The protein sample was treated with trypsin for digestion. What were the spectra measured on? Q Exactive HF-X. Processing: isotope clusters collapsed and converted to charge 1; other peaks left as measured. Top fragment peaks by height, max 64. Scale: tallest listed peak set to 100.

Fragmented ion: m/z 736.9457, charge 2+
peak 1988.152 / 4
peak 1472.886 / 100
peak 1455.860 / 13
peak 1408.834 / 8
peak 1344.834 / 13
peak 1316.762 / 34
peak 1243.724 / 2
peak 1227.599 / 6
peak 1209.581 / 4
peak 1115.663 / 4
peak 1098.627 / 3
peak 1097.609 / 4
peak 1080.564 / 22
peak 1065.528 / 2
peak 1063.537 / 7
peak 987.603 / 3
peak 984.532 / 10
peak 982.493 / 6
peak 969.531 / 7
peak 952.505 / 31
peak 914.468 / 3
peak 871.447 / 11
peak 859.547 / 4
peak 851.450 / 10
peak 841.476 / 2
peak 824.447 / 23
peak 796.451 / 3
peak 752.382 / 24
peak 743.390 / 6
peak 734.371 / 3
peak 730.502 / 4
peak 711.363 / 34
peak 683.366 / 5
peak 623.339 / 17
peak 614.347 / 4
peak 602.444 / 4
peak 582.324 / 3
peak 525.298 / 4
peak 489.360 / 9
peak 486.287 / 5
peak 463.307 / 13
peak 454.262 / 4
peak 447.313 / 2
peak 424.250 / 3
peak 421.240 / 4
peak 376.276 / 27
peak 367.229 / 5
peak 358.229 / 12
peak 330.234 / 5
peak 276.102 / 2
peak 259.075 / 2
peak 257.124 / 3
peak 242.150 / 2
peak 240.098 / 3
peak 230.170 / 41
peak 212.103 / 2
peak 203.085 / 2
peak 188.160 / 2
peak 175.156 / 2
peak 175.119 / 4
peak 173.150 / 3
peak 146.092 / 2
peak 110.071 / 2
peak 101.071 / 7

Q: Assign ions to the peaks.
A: 101.071 is Q immonium; 230.170 is cleaved tag; 330.234 is a1; 358.229 is b1; 376.276 is y1; 486.287 is b2; 489.360 is y2; 602.444 is y3; 614.347 is b3; 730.502 is y4; 743.390 is b4; 859.547 is y5; 871.447 is b5; 984.532 is b6; 987.603 is y6; 1097.609 is b7; 1098.627 is y7-NH3; 1115.663 is y7; 1472.886 is prec

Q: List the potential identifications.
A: (tmt)-QQQEQLLK(tmt) (very high)

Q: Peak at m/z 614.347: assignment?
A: At m/z 614.347 the ion is b3, which denotes the first 3 residues (QQQ), charge 1+.

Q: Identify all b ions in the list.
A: b1, b2, b3, b4, b5, b6 and b7.